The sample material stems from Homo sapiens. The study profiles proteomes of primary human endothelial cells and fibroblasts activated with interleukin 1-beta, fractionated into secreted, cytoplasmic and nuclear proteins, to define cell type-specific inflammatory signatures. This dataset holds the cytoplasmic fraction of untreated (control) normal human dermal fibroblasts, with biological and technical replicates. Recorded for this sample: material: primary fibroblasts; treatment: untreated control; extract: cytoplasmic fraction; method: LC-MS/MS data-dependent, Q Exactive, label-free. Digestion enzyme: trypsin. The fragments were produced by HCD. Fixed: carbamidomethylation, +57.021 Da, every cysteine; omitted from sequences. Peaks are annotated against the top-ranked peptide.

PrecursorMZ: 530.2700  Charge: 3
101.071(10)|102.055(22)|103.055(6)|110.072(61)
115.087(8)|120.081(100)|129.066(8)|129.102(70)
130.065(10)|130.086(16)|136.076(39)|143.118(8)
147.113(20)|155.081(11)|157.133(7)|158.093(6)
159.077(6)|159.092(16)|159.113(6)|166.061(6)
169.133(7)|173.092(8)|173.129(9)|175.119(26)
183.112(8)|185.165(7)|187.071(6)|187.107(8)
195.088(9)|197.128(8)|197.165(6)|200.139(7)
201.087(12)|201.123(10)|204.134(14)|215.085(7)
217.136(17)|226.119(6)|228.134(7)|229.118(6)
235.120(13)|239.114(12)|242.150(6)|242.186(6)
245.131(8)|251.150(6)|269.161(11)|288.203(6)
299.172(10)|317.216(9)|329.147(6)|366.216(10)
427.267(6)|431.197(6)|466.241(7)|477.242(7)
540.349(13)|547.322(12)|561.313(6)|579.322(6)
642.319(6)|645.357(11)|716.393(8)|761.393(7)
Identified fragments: 147.113 -> y1, 204.134 -> y2, 317.216 -> y3, 159.113 -> y3++, 645.357 -> y6, 716.393 -> y7, 245.131 -> b2, 129.102 -> y1-H2O, 130.086 -> y1-NH3, 187.107 -> y2-NH3, 427.267 -> y4-H2O, 217.136 -> a2, 101.071 -> immonium Q, 102.055 -> immonium E
ID: MLIDAQ[Deamidated]AEAAEQLGK - more likely than not; alternatively MLIDAQAEAAEQLGK with an M+1 precursor - less likely
The 1 Da shift has two readings: isotope or deamidation.
Species: Homo sapiens
Neutral mass: 1587.788 Da